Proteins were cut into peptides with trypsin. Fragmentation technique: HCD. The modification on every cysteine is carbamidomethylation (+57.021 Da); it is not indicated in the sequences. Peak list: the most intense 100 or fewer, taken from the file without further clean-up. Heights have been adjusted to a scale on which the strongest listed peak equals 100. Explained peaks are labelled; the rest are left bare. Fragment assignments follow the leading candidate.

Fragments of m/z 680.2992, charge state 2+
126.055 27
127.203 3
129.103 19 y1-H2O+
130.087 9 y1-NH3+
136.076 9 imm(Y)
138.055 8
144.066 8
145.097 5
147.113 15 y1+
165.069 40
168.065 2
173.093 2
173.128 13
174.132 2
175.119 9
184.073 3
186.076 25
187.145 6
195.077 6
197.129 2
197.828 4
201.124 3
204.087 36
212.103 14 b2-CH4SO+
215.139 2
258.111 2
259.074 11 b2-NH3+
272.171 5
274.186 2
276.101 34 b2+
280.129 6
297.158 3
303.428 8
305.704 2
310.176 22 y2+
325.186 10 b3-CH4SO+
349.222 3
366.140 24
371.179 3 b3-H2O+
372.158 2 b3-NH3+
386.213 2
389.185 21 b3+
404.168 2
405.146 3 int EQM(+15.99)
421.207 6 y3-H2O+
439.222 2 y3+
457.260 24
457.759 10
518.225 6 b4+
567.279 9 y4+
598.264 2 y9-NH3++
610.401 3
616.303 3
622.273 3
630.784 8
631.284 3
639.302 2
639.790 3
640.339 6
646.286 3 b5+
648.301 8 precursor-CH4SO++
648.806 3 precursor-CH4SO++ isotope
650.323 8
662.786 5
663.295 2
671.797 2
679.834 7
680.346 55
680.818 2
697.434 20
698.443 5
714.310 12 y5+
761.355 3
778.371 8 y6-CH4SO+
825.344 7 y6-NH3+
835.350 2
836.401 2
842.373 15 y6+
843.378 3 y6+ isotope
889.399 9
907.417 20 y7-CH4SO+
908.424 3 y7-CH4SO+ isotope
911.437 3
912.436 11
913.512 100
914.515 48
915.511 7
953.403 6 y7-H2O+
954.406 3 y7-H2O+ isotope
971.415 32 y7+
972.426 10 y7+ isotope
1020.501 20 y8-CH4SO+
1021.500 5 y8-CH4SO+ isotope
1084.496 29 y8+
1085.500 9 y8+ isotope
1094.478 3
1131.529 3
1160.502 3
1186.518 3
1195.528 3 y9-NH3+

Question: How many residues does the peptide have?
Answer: 10 residues in total.

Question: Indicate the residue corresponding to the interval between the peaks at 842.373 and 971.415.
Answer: The difference is 129.042, which corresponds to glutamate (E), residue mass 129.043.

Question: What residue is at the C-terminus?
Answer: Lysine, symbol K.

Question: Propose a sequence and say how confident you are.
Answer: M(+15.99)QLEQM(+15.99)QEYK
Certainty: 0.99
Alternatives: none

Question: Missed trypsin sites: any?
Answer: No missed cleavages.

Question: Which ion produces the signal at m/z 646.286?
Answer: The peak at m/z 646.286 is the ion b5+, which here means the first 5 residues (MQLEQ), charge 1+.